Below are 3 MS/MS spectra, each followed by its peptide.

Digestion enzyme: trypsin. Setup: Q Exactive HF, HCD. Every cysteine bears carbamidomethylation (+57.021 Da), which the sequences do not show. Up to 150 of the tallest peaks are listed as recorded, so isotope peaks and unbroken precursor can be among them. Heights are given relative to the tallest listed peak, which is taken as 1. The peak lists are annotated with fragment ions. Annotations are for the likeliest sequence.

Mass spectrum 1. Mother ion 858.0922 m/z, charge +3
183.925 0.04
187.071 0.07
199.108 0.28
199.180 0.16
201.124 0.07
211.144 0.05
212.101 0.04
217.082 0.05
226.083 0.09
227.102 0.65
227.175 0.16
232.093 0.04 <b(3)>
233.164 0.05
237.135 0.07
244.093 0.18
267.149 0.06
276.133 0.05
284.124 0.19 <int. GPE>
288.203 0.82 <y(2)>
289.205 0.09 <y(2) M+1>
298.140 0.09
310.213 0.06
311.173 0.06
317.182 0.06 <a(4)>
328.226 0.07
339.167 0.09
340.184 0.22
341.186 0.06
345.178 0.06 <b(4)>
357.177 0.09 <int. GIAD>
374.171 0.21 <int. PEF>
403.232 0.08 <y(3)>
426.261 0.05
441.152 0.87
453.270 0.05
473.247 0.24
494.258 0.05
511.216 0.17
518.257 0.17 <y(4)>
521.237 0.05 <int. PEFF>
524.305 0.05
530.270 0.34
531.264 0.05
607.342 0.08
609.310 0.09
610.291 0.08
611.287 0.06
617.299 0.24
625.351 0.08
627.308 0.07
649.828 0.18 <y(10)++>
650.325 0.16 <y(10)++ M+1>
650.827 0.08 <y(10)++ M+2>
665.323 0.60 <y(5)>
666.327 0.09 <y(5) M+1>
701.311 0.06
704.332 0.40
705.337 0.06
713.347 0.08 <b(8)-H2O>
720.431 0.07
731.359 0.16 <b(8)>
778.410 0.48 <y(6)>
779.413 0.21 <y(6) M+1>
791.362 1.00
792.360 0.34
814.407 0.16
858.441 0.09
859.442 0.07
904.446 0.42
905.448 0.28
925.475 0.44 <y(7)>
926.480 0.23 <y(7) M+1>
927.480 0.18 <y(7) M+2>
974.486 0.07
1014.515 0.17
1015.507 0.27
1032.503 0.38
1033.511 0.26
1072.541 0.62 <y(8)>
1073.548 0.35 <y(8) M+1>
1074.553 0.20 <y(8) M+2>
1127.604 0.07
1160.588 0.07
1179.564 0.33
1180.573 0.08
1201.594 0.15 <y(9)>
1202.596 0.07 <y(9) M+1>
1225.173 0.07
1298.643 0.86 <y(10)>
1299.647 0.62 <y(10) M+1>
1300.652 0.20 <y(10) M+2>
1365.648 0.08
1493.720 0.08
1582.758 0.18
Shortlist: {"SSGIADTVLFGPEPEFFLFDDIR": "very high, 99%"}
Theoretical neutral mass: 2571.2533 Da | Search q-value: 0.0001

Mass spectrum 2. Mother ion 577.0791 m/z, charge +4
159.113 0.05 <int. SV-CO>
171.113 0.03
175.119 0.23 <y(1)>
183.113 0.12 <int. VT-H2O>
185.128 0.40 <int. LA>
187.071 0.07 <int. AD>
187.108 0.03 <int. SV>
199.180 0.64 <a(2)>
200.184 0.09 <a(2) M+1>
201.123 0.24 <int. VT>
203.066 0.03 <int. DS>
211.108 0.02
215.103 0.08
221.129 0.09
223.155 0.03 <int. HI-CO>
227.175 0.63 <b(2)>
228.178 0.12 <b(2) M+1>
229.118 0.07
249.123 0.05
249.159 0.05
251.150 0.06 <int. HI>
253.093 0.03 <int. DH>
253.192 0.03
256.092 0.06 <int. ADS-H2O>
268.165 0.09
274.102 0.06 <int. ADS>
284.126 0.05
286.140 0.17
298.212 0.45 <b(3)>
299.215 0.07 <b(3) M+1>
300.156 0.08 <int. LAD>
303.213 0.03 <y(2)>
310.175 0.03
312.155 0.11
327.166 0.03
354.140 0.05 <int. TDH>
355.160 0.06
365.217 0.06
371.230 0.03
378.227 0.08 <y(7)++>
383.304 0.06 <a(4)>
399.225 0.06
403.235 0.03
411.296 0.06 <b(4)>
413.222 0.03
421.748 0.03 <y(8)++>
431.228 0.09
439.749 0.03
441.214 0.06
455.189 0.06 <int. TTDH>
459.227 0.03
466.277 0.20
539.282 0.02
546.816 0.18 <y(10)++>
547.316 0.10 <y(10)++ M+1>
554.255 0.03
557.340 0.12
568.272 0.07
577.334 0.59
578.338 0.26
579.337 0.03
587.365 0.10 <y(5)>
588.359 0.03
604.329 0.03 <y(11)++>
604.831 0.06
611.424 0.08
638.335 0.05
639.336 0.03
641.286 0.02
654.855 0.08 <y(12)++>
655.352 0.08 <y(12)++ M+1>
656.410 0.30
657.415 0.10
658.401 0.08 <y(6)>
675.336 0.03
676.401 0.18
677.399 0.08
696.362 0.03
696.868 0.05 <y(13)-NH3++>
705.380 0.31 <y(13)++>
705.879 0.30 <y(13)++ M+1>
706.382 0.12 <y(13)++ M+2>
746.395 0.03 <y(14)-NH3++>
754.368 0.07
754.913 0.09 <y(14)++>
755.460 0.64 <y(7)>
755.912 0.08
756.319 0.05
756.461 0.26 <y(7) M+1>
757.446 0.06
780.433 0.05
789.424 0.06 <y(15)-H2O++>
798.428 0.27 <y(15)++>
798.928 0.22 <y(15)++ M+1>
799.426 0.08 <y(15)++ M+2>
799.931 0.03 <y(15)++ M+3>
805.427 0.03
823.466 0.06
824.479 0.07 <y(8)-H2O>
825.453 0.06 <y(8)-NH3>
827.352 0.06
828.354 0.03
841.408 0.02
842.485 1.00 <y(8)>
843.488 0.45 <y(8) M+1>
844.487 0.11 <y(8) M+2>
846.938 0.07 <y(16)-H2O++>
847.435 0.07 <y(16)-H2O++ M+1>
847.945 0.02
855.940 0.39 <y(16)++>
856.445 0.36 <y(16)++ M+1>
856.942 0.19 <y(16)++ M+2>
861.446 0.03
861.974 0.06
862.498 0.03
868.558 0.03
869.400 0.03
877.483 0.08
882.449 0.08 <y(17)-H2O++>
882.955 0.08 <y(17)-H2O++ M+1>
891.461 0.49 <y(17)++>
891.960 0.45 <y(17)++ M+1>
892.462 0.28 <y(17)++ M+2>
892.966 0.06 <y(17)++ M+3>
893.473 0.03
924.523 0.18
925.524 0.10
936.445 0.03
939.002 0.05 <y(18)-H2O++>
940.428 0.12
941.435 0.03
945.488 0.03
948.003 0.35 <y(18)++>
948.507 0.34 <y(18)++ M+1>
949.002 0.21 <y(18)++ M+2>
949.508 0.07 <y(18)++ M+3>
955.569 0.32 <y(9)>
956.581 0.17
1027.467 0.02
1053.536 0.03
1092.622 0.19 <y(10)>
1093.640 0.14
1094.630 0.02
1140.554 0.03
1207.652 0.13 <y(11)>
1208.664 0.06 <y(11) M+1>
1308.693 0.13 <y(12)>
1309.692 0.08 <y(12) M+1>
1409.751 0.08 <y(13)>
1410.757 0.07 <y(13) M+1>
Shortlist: {"ILAILADSVTTDHISPAGNIKR": "very high, 99%"}
Theoretical neutral mass: 2304.2801 Da | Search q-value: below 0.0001

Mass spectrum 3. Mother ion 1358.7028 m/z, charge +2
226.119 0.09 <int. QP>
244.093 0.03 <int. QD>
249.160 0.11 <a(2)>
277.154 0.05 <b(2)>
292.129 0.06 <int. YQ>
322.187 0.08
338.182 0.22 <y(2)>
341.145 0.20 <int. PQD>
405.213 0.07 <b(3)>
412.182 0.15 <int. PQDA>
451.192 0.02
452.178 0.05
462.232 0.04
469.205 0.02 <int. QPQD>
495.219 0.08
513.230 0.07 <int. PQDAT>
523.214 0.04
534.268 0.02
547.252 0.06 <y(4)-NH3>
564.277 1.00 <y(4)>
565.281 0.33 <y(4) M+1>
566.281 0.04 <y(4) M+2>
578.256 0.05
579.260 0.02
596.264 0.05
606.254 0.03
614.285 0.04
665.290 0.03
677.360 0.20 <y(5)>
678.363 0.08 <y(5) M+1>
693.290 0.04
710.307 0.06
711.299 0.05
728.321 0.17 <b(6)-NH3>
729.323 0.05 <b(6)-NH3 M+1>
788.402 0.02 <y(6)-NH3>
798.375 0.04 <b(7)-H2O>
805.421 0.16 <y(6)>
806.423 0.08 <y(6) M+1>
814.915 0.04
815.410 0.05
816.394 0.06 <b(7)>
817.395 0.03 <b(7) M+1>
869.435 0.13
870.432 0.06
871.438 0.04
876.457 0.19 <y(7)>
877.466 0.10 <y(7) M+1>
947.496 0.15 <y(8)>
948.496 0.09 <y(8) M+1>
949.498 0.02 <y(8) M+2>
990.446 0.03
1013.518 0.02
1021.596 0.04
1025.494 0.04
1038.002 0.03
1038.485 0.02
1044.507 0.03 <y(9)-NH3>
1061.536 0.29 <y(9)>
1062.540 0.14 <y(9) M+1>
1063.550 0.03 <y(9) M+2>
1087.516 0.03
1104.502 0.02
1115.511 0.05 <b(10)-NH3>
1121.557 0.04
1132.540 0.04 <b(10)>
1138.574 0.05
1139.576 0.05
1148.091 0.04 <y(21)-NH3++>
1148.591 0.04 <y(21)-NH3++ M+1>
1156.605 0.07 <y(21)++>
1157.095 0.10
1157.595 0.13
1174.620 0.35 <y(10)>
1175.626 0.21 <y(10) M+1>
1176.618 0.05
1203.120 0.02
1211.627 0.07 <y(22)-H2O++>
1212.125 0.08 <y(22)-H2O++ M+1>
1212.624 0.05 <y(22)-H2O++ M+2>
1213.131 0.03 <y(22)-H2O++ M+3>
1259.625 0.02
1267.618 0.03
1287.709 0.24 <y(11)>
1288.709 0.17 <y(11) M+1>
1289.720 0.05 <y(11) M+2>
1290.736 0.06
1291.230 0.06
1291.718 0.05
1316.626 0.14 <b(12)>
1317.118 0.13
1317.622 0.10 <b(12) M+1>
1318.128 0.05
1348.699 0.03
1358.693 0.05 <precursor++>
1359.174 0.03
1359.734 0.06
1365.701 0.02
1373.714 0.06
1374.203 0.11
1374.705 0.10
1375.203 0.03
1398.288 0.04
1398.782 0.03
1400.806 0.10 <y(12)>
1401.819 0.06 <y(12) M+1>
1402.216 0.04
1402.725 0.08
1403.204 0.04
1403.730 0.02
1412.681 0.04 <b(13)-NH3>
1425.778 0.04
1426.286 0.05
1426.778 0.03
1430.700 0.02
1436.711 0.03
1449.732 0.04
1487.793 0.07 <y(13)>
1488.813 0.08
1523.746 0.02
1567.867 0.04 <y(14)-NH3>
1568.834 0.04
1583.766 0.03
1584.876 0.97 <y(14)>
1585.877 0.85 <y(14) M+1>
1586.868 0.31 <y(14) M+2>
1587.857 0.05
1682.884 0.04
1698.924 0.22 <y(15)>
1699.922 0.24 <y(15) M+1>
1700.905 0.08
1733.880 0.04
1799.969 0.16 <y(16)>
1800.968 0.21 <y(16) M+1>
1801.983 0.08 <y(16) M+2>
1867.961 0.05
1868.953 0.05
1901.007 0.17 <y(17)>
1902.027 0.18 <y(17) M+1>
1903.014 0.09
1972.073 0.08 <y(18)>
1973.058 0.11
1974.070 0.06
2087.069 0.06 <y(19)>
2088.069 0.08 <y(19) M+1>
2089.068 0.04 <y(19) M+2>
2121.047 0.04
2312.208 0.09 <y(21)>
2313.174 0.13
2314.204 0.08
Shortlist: {"LYQPQDATTNPSLILNAAQIPEYR": "very high, 99%"}
Theoretical neutral mass: 2715.3868 Da | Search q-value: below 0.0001